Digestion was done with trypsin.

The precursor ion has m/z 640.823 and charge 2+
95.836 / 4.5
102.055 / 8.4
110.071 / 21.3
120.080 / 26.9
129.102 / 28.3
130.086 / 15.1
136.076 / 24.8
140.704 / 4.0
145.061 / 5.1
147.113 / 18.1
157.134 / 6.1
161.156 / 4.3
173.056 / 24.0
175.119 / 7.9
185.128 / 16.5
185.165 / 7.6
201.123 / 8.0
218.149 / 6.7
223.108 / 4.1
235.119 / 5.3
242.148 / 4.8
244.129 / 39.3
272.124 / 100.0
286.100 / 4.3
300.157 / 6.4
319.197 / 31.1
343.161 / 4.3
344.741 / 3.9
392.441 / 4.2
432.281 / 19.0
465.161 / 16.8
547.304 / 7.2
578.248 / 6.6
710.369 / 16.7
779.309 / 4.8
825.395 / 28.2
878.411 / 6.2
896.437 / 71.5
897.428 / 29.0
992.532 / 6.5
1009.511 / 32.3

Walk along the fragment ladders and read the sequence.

The precursor sits at m/z 640.823 with charge 2+, so the neutral mass is 1279.631 Da.

Reading the y ions from the C-terminus, with water plus a proton (19.018) as the start:
y1 147.113: +128.095 = K
y2 218.149: +71.036 = A
y3 319.197: +101.048 = T
y4 432.281: +113.084 = L/I
y5 547.304: +115.023 = D
y6 710.369: +163.065 = Y
y7 825.395: +115.026 = D
y8 896.437: +71.042 = A
y9 1009.511: +113.074 = L/I
How far from the last y ion to MH+? 271.13 = tentatively D + R, order unknown

b ladder (N-terminus first), start = proton (1.007):
b2 173.056: +172.049 = tentatively D + G, order unknown
b3 272.124: +99.068 = V

Partial sequence: <172.049>VLADYDLTAK. Each L may be isoleucine.

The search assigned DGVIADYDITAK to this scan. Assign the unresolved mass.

Gap 172.049 -> DG (172.048)
The peptide's calculated mass is 1279.630 Da.

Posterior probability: 99%
Fragment matches:
272.12 b3
896.44 y8
244.13 a3
1009.51 y9
319.20 y3
129.10 y1-H2O
825.40 y7
136.08 immonium Y
173.06 b2
432.28 y4
147.11 y1
465.16 internal ADYD
710.37 y6
185.13 internal IA
130.09 y1-NH3
201.12 y2-NH3
547.30 y5
218.15 y2
300.16 internal IAD
878.41 y8-H2O
157.13 internal IA-CO
145.06 a2